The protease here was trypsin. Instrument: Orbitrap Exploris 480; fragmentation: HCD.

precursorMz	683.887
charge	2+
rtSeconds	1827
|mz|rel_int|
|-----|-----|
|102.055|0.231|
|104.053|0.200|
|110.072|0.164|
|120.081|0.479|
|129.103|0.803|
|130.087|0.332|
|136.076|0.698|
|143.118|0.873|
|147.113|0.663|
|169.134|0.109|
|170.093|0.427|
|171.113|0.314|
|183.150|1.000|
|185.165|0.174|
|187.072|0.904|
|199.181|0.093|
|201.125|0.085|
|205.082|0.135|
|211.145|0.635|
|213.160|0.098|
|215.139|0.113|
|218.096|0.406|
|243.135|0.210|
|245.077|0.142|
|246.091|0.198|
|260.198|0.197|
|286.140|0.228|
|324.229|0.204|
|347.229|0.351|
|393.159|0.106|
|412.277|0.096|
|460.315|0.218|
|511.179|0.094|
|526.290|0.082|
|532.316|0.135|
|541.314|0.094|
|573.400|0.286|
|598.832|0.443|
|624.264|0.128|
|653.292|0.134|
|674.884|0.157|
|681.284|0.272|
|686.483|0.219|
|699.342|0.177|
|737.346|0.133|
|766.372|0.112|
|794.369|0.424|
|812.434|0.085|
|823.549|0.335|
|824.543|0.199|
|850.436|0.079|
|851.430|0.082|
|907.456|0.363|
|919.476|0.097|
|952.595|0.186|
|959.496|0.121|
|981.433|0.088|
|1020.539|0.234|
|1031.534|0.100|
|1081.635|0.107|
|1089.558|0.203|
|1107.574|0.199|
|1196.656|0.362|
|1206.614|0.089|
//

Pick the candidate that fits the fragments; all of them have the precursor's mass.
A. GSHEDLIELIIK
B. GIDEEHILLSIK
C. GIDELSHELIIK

B = GIDEEHILLSIK.

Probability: 99%
Peaks accounted for: a2 143.118, y1-18 129.103, y1 147.113, y10(2+) 598.832, b7 794.369, b8 907.456, y10 1196.656, y3 347.229, y7 823.549, y1-17 130.087, b2 171.113, y5 573.400, b6 681.284, b9 1020.539, immonium E 102.055, b3 286.140, y6 686.483, y4 460.315, b10-18 1089.558, b10 1107.574, y2 260.198, y8 952.595, immonium H 110.072, parent-18(2+) 674.884, internal DE 245.077, y9-18(2+) 532.316, a6 653.292, a7 766.372, y9 1081.635, y7(2+) 412.277, internal DEEH 511.179, y9(2+) 541.314, internal LS 201.125